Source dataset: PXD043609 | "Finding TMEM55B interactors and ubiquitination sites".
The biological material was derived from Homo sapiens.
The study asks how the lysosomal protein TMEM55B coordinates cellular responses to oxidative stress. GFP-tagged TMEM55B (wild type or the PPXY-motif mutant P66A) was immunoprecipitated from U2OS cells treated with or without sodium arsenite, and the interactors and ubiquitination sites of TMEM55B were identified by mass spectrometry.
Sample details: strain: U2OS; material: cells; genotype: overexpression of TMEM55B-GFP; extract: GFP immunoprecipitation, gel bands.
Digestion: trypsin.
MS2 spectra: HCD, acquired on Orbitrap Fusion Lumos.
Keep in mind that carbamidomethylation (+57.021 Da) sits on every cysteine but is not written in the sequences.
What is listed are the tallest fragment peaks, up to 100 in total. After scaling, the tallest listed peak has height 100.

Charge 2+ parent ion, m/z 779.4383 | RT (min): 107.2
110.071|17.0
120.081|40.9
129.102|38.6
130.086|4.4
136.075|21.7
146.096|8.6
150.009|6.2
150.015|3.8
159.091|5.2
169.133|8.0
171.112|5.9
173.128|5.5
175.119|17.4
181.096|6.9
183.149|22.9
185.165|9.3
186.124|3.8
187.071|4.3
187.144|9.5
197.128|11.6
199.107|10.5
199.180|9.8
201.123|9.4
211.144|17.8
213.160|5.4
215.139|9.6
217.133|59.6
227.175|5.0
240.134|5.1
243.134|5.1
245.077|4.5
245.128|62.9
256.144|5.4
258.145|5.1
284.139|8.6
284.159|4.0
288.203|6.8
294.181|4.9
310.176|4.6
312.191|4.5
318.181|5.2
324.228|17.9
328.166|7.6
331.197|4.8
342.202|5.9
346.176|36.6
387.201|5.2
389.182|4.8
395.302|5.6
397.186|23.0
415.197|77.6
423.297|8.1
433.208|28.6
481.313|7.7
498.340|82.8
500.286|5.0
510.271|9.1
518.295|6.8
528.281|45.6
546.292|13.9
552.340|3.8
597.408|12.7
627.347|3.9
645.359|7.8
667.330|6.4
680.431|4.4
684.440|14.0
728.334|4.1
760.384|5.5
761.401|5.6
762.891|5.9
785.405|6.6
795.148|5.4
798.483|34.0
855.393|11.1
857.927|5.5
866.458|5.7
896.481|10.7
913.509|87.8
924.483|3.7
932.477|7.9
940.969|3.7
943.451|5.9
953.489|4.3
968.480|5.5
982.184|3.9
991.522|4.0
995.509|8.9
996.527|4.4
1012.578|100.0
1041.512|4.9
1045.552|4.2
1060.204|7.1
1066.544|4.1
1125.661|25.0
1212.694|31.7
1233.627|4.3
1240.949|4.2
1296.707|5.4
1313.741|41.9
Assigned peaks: 175.119: y1 | 288.203: y2 | 498.340: y4 | 597.408: y5 | 684.440: y6 | 798.483: y7 | 913.509: y8 | 1012.578: y9 | 1125.661: y10 | 1212.694: y11 | 1313.741: y12 | 245.128: b2 | 346.176: b3 | 433.208: b4 | 546.292: b5 | 645.359: b6 | 760.384: b7 | 481.313: y4-NH3 | 896.481: y8-NH3 | 1296.707: y12-NH3 | 328.166: b3-H2O | 415.197: b4-H2O | 528.281: b5-H2O | 627.347: b6-H2O | 943.451: b9-H2O | 146.096: a1 | 217.133: a2 | 318.181: a3 | 518.295: a5 | 169.133: int(VP-CO) | 173.128: int(SL-CO) | 183.149: int(PL-CO) | 185.165: int(LV-CO) | 197.128: int(VP) | 199.180: int(LL-CO) | 201.123: int(SL) | 211.144: int(PL) | 213.160: int(LV) | 227.175: int(LL) | 284.159: int(SVP) | 324.228: int(PLL) | 423.297: int(VPLL) | 120.081: imm F
Proposed sequence: [+26.0157]-FATSLVDNSVPLLR
Est. probability: 85%
Close rivals: something unlisted [15%]
Monoisotopic mass: 1556.8562 Da | Mass error: +3.7 ppm | Bond coverage: 11 of 13 | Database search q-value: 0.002 | From protein: E3 ubiquitin-protein ligase RNF213 (RNF213, Q63HN8) | Residues: 4418-4431 | Precursor neutral mass: 1556.862 Da